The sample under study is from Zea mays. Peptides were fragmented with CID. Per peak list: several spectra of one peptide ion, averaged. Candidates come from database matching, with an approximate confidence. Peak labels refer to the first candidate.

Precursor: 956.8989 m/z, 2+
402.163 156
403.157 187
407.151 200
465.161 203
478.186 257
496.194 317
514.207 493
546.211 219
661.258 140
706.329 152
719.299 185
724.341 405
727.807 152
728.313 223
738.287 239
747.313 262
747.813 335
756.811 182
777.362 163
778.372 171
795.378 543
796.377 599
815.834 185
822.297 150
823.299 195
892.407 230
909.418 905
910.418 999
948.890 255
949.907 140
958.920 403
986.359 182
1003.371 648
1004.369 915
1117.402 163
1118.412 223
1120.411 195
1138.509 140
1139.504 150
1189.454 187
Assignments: 402.163 (y3) | 546.211 (y5) | 1003.371 (y9) | 1118.412 (y10) | 1189.454 (y11) | 514.207 (b5) | 724.341 (b7) | 795.378 (b8) | 910.418 (b9) | 1138.509 (b11) | 986.359 (y9-NH3) | 496.194 (b5-H2O) | 706.329 (b7-H2O) | 777.362 (b8-H2O) | 892.407 (b9-H2O) | 1139.504 (b11 13C)
Match: EPESAPLAN[Deamidated]PMDNSGYGY 0.75; or EPESAPLANPMDN[Deamidated]SGYGY 0.10